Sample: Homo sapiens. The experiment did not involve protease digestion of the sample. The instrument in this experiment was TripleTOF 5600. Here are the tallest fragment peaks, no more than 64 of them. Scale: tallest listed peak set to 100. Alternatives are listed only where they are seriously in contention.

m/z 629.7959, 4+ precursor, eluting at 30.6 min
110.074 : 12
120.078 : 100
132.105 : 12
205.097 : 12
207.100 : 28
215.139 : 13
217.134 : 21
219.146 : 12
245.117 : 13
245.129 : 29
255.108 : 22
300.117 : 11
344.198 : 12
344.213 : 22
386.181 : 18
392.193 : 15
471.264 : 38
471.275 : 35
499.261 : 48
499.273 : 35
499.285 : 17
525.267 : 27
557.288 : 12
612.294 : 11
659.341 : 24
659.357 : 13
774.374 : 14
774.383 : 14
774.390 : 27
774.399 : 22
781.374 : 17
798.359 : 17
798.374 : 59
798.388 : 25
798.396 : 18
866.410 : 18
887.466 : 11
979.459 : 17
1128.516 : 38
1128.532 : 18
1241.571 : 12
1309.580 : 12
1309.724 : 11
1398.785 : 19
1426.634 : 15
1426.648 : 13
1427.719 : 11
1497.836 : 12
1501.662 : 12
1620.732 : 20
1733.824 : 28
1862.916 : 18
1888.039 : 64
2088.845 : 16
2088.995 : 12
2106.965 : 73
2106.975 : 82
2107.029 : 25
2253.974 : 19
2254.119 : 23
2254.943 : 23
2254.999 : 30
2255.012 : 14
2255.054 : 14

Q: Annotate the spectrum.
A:
Imm-H 110.074
Imm-F 120.078
y(1) 132.105
y(2)-H2O 245.129
b(2)-NH3 255.108
int PSD 300.117
b(3) 386.181
a(4) 471.264
b(4) 499.261
b(11)-H2O^2+ 612.294
b(7)-NH3 781.374
b(7) 798.374
b(10) 1128.516
b(11) 1241.571
b(13) 1426.648
b(15) 1620.732
b(16) 1733.824
b(17) 1862.916
b(19)-H2O 2088.995
b(19) 2106.965
b(20) 2253.974
b(20) isotope 2254.943
b(20) isotope 2254.999

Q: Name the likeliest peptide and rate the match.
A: DRNLPSDSQDLGQHGLEEDFML [0.99]